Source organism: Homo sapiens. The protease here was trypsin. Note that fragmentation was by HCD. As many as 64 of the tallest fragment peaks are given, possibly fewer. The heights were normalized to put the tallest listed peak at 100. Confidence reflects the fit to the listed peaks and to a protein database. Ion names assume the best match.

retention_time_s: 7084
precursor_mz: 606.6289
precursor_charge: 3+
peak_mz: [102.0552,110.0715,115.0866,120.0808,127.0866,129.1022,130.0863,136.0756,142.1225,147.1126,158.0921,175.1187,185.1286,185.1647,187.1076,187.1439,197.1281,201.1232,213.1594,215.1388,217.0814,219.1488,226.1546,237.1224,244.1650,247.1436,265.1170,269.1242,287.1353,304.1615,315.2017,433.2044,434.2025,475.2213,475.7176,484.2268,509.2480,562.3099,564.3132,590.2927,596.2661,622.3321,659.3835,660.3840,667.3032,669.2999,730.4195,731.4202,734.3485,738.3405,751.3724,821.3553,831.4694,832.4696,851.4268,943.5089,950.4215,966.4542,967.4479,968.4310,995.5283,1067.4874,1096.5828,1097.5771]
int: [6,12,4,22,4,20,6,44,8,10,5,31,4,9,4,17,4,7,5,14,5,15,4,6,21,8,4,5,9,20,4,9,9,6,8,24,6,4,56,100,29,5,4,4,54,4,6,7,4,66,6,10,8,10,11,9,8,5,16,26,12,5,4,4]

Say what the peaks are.
E immonium = 102.0552 | H immonium = 110.0715 | Y immonium = 136.0756 | y1-NH3 = 158.0921 | y1 = 175.1187 | int AI = 185.1286 | int TD = 217.0814 | y2-NH3 = 287.1353 | y2 = 304.1615 | y3 = 433.2044 | b8-H2O++ = 475.2213 | b8-NH3++ = 475.7176 | b8++ = 484.2268 | b4 = 509.2480 | y4 = 596.2661 | b5 = 622.3321 | y5 = 667.3032 | b6-NH3 = 734.3485 | y6 = 738.3405 | b6 = 751.3724 | y7 = 851.4268 | b8-NH3 = 950.4215 | y8 = 966.4542 | b8 = 967.4479

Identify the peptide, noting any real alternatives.
* [Carbamyl]-KHEAIETDIAAYEER	0.99

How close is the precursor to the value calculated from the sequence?
Computed m/z 606.6270, giving +3.1 ppm error.

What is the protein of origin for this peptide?
Spectrin beta chain, non-erythrocytic 1 (SPTBN1, Q01082), residues 463 to 477.

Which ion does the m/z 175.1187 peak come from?
The peak at m/z 175.1187 is y1: the last residue (R), charge 1+.

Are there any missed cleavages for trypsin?
The number of missed sites is 1: after K1.